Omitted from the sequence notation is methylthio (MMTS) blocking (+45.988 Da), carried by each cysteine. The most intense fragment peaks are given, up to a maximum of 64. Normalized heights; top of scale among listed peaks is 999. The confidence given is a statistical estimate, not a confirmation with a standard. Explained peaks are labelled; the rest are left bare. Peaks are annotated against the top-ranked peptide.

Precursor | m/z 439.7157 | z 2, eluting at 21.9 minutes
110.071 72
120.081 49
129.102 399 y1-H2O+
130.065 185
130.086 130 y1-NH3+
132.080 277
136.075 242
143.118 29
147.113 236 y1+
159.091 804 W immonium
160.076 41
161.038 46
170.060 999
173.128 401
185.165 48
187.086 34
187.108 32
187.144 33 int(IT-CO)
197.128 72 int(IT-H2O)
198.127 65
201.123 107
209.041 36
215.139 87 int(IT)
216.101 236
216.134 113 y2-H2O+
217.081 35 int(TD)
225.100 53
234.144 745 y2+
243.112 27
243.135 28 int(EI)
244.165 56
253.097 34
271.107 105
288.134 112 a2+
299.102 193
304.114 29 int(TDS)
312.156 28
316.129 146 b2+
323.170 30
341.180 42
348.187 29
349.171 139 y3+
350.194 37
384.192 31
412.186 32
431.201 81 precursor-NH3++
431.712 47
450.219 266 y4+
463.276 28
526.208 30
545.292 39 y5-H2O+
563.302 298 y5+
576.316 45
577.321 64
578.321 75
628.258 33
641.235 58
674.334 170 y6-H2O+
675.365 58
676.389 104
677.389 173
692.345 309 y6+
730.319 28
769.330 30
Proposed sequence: WEITDSK
Reliability: 99%
Modified residues: none
Precursor mass error: -1.5 ppm
Bond coverage: 6 of 6
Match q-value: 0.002
Observed mass: 877.417 Da

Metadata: Enzymatic digestion was performed using trypsin. Note that the data were acquired on Orbitrap Exploris 480 with HCD fragmentation.